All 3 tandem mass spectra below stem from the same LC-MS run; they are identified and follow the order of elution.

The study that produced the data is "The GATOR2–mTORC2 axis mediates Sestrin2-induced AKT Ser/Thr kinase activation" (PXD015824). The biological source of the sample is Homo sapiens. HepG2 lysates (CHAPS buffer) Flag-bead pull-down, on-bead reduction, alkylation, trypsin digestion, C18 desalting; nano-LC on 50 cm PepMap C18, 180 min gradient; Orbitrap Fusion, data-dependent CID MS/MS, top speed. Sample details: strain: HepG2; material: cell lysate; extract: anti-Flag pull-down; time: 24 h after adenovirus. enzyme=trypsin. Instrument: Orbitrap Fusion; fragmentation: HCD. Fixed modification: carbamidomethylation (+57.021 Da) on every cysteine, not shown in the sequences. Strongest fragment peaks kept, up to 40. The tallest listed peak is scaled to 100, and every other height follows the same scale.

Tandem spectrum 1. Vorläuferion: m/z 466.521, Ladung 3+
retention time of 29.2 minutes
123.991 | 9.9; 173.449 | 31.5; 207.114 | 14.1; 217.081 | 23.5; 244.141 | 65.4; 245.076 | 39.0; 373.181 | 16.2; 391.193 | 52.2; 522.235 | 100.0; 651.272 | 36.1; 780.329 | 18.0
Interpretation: DEGTSQEEMESR
Conf.: strong, 90%
Fragment matches: {"a2": 217.08, "y2-H2O": 244.14, "b2": 245.08, "y3-H2O": 373.18, "y3": 391.19, "y4": 522.24, "y5": 651.27, "y6": 780.33}

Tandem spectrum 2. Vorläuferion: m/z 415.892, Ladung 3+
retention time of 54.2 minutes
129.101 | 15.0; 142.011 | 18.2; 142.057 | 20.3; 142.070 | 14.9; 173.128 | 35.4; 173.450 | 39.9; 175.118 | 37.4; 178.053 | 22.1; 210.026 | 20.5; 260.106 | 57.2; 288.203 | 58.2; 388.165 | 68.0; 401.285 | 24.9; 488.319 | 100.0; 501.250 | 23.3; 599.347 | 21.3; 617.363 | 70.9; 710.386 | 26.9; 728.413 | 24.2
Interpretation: MQQLQESLLR
Conf.: very strong, 99%
Fragment matches: {"y1": 175.12, "b2": 260.11, "y2": 288.20, "b3": 388.17, "y3": 401.29, "y4": 488.32, "b4": 501.25, "y5-H2O": 599.35, "y5": 617.36}

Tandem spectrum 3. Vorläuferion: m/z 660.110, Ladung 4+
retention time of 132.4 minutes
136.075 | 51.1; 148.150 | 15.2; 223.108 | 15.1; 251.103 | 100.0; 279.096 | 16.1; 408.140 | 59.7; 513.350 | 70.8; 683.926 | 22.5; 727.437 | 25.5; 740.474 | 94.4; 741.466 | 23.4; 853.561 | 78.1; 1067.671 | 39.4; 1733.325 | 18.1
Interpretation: DYELQLASYTSGLETLLNIPIKR
Conf.: strong, 90%
Fragment matches: {"imm Y": 136.08, "a2": 251.10, "b2": 279.10, "b3": 408.14, "y4": 513.35, "y12^2+": 683.93, "y13^2+": 727.44, "y6": 740.47, "y7": 853.56}